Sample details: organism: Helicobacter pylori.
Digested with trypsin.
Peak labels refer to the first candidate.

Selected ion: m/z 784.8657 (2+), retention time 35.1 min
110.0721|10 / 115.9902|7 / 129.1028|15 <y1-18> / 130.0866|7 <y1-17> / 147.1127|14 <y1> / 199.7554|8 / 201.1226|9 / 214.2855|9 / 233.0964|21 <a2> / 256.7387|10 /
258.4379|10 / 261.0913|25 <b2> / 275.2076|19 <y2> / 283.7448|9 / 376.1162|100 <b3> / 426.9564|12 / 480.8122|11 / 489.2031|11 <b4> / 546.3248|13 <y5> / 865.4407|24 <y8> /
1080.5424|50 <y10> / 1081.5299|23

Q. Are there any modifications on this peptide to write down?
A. Nope.

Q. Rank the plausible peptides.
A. MEDLNTSTMEAAKK
Probability: 99%

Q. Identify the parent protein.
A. Large ribosomal subunit protein uL11 (rplK, P66052, Helicobacter pylori), residues 113 to 126.